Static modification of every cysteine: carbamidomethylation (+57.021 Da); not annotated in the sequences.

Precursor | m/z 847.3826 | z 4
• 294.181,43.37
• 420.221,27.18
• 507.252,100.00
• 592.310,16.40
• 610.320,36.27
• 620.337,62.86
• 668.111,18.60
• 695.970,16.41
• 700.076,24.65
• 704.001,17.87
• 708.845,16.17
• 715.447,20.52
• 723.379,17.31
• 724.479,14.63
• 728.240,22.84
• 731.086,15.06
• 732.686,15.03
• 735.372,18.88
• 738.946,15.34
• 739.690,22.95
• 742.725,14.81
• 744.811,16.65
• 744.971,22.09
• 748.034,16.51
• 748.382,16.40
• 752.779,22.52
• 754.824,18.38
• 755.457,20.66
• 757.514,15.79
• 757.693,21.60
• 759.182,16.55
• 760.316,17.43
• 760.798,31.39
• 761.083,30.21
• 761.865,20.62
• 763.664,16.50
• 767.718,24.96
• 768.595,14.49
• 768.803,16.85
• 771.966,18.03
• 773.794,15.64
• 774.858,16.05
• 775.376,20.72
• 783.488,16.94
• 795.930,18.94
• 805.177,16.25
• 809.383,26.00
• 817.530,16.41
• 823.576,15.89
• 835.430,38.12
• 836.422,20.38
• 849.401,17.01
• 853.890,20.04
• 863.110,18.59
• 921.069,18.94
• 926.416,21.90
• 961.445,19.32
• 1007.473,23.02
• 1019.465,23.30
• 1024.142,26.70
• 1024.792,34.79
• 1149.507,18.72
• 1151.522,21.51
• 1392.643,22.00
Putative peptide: TSQPPVPQGEAEEDSQGKEGPSGSGDSQLSASSR
Assignment confidence: fairly high, 90%
Mods: none | Theoretical neutral mass: 3385.5142 Da | Precursor mass error: -3.8 ppm | Intensity explained: 33% | Order not fixed by the main ion series: T1-Q3, P4-V6, P7-Q8, G9-D14, S15-Q16, G17-E19, G20-S22, G23-S24, G25-Q28, A31-R34
Assignments: 507.252 is y5; 620.337 is y6; 294.181 is int(PPV); 835.430 is b8; 610.320 is b6; 420.221 is y4; 1024.142 is y31+++; 1007.473 is y10; 1392.643 is y15; 926.416 is y28+++; 1151.522 is y12; 853.890 is y18++; 961.445 is y20++; 592.310 is b6-H2O

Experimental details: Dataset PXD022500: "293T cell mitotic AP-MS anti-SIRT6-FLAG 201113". The sample analysed here came from Homo sapiens. Experimental condition: strain: HEK293T; material: cells; treatment: paclitaxel (mitotic arrest); time: mitosis; medium: DMEM with 10% fetal bovine serum; extract: anti-FLAG immunoprecipitation, in-gel digest. Proteins were digested with trypsin. The fragmentation method was HCD, and the measurements were made on Q Exactive HF.